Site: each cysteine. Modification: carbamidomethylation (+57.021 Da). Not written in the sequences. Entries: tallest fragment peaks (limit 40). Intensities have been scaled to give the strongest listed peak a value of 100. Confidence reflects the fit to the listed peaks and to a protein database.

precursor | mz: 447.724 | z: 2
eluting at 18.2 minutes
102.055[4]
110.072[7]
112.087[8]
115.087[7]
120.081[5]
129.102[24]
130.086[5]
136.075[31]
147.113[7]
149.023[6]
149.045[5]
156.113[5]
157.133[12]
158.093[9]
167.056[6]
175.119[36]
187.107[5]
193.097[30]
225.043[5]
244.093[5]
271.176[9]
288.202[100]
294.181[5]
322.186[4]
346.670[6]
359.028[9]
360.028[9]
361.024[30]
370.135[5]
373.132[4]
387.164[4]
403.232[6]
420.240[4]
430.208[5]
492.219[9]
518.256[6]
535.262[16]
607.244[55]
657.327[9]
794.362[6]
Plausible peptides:
1) GYRDDLR - 0.95
Mods: none
Chemical formula: C37H59N13O13
Calculated mass: 893.4355 Da
Share of listed intensity explained: 60%
Cleavages seen: 4 of 6
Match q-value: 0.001
From protein: Ribosomal eL28/Mak16 domain-containing protein (DASC09_021570, A0AAV5QJP6)
Neutral mass: 893.433 Da
Order not fixed by the main ion series: G1-R3
Explained peaks: y2 = 288.202 | b5 = 607.244 | y1 = 175.119 | immonium Y = 136.075 | a2 = 193.097 | b4 = 492.219 | y5-NH3 = 657.327 | y2-NH3 = 271.176 | y1-NH3 = 158.093 | immonium R-NH3 = 112.087 | y4 = 518.256 | y3 = 403.232 | int RDD = 387.164

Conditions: The proteins were cleaved with trypsin. Which instrument and fragmentation? Q Exactive and HCD.